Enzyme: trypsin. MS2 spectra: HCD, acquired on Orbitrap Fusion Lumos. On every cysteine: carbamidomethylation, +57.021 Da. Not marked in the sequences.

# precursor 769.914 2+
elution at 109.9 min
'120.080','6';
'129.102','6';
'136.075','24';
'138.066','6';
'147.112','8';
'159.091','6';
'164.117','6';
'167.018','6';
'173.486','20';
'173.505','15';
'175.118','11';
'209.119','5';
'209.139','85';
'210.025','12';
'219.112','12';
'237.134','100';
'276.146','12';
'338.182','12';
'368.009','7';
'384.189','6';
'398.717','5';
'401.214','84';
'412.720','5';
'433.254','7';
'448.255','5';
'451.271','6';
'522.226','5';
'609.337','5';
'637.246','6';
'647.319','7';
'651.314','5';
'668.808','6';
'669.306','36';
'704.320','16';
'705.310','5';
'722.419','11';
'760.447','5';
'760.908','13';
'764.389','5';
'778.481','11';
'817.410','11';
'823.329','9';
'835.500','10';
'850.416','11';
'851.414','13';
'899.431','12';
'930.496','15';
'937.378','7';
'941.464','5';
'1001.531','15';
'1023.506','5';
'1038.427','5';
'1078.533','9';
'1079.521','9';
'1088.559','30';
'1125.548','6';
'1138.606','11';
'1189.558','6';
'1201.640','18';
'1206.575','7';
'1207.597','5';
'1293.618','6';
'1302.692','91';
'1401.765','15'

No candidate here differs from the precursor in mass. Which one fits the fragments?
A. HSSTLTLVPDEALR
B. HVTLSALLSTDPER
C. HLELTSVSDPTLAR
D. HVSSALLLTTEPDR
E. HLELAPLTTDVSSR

B; HVTLSALLSTDPER. Matched b and y ions: 2 for A, 17 for B, 3 for C, 4 for D and 3 for E.

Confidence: 99%
Explained peaks: 175.118 [y1+], 209.139 [a2+], 237.134 [b2+], 338.182 [b3+], 384.189 [y3-NH3+], 401.214 [y3+], 433.254 [b4-H2O+], 451.271 [b4+], 609.337 [b6+], 704.320 [y6+], 722.419 [b7+], 760.908 [p-H2O++], 817.410 [y7+], 835.500 [b8+], 930.496 [y8+], 1001.531 [y9+], 1088.559 [y10+], 1138.606 [b11+], 1201.640 [y11+], 1302.692 [y12+], 1401.765 [y13+]